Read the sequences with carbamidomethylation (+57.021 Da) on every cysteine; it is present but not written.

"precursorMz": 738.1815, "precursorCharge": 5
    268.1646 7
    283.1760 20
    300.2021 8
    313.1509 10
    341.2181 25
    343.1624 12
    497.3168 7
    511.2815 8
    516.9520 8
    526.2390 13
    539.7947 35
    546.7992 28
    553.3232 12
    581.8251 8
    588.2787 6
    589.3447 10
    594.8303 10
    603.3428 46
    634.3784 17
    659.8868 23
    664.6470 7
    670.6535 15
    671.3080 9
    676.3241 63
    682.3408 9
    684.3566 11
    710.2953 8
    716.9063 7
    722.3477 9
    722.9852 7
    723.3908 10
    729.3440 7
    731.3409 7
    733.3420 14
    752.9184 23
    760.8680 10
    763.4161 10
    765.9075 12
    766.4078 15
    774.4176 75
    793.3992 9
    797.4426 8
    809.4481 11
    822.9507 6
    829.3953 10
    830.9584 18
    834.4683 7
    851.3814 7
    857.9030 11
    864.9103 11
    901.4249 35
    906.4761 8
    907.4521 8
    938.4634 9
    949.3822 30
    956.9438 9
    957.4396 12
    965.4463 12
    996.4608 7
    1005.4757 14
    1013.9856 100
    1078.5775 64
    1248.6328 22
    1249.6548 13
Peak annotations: [(268.16, "APV internal"), (283.18, "b2-NH3"), (300.20, "b2"), (313.15, "PQS internal"), (341.22, "y3"), (343.16, "LND internal"), (497.32, "y4"), (511.28, "b9(2+)"), (526.24, "PGYHA internal"), (539.79, "y9(2+)"), (546.80, "b10(2+)"), (594.83, "b11-NH3(2+)"), (603.34, "b11(2+)"), (634.38, "y5"), (659.89, "b12(2+)"), (676.32, "y17(3+)"), (716.91, "b13(2+)"), (763.42, "y6"), (765.91, "b14-NH3(2+)"), (766.41, "b14-NH3(2+) isotope"), (774.42, "b14(2+)"), (830.96, "b15(2+)"), (834.47, "y7"), (857.90, "y14(2+)"), (901.42, "y15(2+)"), (956.94, "y16-NH3(2+)"), (957.44, "y16-NH3(2+) isotope"), (965.45, "y16(2+)"), (1005.48, "y17-NH3(2+)"), (1013.99, "y17(2+)"), (1078.58, "y9")]
First choice: (+43.01)-KKPGYHAPVALLNDIPQSTEQYDPFAEHRPPK 0.99
PTMs: carbamylation on the N-terminus
Monoisotopic mass: 3685.8641 Da
Matched intensity: 68%
Bond coverage: 17 of 31
Protein: Splicing factor 3B subunit 1 (SF3B1, O75533)
Protein positions: 80-111

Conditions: Biological source: Homo sapiens. The sample: strain: LoVo. Fragmentation method: HCD.